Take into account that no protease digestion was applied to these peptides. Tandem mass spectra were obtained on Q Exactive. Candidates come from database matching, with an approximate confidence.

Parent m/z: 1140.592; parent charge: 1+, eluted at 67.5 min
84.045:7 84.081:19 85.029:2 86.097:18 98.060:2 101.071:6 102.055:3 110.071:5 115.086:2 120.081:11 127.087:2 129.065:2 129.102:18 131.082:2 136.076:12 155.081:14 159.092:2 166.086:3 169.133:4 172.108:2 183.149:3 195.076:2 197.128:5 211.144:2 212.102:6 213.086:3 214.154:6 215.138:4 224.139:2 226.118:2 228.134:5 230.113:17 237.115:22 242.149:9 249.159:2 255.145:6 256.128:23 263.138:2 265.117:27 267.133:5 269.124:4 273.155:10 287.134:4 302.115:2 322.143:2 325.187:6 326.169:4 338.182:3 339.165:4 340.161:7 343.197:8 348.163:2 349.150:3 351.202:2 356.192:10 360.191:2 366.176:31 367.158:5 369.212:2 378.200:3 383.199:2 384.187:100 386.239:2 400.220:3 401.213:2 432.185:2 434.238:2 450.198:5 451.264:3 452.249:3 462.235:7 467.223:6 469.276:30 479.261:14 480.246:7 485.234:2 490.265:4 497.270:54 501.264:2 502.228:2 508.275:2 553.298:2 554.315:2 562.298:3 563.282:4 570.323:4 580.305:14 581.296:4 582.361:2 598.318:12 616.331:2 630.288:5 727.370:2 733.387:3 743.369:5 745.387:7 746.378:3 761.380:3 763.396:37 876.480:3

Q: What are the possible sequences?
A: TYIPGTQITF
Reliability: 99%

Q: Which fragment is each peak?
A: 763.396 = y7, 265.117 = b2, 86.097 = imm. L/I, 136.076 = imm. Y, 120.081 = imm. F, 745.387 = y7-18, 84.045 = imm. Q-17, 101.071 = imm. Q, 743.369 = b7-18, 267.133 = y2, 490.265 = y4-18, 378.200 = b3, 761.380 = b7, 166.086 = y1, 876.480 = y8, 733.387 = a7, 508.275 = y4

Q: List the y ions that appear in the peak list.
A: y1, y2, y4, y7 and y8.

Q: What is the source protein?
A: Nuclear receptor corepressor 1 (NCOR1, O75376), residues 1679 to 1688.